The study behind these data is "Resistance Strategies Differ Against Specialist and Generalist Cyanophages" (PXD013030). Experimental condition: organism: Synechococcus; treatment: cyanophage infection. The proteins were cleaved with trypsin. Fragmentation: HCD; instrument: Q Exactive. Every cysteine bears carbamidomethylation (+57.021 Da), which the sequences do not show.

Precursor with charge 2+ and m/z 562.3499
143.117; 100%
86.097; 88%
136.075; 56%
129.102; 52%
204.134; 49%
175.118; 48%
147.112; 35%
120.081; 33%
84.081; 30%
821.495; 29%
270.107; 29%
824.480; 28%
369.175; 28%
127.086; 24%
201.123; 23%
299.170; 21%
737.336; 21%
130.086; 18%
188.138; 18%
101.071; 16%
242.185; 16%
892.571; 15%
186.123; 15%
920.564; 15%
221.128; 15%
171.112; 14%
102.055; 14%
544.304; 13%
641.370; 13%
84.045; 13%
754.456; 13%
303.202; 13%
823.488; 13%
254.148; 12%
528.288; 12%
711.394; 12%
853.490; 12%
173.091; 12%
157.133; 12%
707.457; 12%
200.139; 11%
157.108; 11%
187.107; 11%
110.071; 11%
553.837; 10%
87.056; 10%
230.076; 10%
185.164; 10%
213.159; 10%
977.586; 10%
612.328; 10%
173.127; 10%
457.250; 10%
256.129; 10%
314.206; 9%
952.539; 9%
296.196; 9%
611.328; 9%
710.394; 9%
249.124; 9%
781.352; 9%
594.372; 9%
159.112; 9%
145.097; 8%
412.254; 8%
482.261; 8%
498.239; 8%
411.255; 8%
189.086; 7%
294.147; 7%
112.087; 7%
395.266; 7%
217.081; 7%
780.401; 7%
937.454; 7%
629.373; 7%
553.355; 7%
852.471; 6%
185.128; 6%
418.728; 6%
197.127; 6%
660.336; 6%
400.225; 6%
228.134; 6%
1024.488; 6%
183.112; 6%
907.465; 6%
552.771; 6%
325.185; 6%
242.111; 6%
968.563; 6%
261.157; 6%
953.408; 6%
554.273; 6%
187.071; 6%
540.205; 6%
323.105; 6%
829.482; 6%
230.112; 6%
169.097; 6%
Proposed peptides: {"RPAVLGINVGK": 0.99}
Precursor mass error: -1.8 ppm
Bonds covered: 5 of 10
Observed mass: 1122.685 Da
Residues whose order the peaks leave open: R1-G6
Fragment matches:
Imm-K-NH3: 84.081
Imm-L/I: 86.097
Imm-N: 87.056
Imm-R-NH3: 112.087
y1-H2O+: 129.102
y1-NH3+: 130.086
y1+: 147.112
y2-H2O+: 186.123
y2-NH3+: 187.107
y2+: 204.134
y3+: 303.202
b8++: 411.255
precursor-NH3++: 553.837
b6+: 594.372
b7+: 707.457
b8+: 821.495
a9+: 892.571
b9+: 920.564
b10+: 977.586